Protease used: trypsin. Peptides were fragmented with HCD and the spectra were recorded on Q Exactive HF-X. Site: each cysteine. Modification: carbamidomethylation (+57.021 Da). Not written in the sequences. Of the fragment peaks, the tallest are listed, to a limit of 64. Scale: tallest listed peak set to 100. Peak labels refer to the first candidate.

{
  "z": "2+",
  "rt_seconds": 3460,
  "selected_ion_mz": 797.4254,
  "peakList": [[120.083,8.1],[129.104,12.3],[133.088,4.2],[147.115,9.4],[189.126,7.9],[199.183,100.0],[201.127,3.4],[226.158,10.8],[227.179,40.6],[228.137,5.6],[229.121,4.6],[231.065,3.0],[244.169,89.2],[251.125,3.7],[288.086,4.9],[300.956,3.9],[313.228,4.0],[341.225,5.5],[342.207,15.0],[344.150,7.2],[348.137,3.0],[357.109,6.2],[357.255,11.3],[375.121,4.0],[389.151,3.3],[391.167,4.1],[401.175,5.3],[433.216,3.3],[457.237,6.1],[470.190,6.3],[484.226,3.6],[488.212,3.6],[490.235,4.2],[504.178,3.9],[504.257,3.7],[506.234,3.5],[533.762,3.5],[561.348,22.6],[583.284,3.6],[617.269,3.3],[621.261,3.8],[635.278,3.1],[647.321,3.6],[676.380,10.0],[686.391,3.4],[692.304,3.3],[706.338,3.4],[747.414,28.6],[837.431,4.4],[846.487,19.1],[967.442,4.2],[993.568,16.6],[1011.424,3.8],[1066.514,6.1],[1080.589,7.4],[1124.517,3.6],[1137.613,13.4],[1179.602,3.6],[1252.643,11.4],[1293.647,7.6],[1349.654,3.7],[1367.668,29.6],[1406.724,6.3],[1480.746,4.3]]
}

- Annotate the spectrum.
  199.18 -> a2 | 244.17 -> y2 | 227.18 -> b2 | 1367.67 -> y13 | 747.41 -> y7 | 561.35 -> y5 | 846.49 -> y8 | 342.21 -> b3 | 1137.61 -> y11 | 129.10 -> y1-H2O | 1252.64 -> y12 | 357.26 -> y3 | 226.16 -> y2-H2O | 676.38 -> y6 | 147.12 -> y1 | 120.08 -> imm(F) | 1080.59 -> y10 | 344.15 -> int LDD | 457.24 -> b4 | 401.18 -> int LDDG | 288.09 -> int DDG | 229.12 -> int LD | 1480.75 -> y14 | 391.17 -> int ADGF | 375.12 -> int DDGS | 1349.65 -> y13-H2O | 583.28 -> b6-H2O | 201.13 -> int LD-CO | 433.22 -> int FVAD | 231.07 -> int DD

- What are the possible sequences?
  ILDDGSFVADGFIPK (prob. 99%)

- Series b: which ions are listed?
  b2, b3 and b4.

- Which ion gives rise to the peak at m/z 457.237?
  That peak, m/z 457.237, is b4: the first 4 residues (ILDD), charge 1+.

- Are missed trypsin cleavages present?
  None were missed.

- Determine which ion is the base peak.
  m/z 199.183 is labelled a2, which refers to the first 2 residues (IL), charge 1+, minus CO.